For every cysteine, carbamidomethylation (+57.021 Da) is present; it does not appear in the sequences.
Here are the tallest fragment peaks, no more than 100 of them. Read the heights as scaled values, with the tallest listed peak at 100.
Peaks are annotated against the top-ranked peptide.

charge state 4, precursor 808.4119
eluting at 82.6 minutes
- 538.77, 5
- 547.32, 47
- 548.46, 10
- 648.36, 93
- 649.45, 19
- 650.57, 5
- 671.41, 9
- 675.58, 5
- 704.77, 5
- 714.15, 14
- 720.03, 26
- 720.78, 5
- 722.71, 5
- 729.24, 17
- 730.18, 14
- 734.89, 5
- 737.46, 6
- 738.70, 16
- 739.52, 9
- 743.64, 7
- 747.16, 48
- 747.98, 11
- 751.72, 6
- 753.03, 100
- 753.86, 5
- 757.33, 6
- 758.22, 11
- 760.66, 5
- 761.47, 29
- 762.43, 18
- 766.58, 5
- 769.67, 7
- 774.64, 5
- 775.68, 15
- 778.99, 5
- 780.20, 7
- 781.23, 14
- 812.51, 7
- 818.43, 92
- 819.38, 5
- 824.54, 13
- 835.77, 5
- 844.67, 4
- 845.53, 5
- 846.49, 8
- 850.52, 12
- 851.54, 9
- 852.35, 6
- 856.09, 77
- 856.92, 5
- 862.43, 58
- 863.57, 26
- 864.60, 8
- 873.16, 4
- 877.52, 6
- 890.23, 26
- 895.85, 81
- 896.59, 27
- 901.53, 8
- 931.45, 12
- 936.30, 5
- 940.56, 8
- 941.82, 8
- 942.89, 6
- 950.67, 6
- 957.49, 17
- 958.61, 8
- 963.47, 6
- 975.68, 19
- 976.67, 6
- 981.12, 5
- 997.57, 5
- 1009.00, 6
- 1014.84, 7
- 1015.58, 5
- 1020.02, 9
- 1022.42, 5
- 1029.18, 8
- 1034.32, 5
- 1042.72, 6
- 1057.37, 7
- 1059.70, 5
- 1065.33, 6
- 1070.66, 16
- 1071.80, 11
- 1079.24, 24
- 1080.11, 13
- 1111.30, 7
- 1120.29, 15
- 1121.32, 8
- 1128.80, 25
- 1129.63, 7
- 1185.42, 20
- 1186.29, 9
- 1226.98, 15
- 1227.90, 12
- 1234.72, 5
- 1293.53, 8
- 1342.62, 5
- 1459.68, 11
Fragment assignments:
547.32 y4
648.36 y5
761.47 y6
862.43 y7
975.68 y8
1128.80 b19^2
753.03 b19^3
720.03 y18^3 or b18^3
1079.24 y18^2 or b18^2
1185.42 b20^2 or b10-H2O
548.46 y4 M+1
649.45 y5 M+1
762.43 y6 M+1
863.57 y7 M+1
976.67 y8 M+1
Proposed sequence: QGDVECQRTECIKPVVQEVLTITPFQR 99%
Molecular formula: C138H228N40O45S2 | Precursor error: -1.2 ppm | Share of listed intensity explained: 35% | Cleavages seen: 5 of 26 | Taxon: Homo sapiens | Measured neutral mass: 3229.618 Da | Order not shown by the fragments: Q1-V19, P24-R27

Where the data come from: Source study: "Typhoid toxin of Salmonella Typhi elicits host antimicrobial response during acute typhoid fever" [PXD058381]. Sample from Homo sapiens. Conditions of this sample: material: blood plasma, immunodepleted of 14 abundant proteins. Proteins were proteolysed with trypsin. Tandem mass spectra were obtained on LTQ Orbitrap Elite by means of CID fragmentation. Fragment m/z values are accurate only to about 0.5.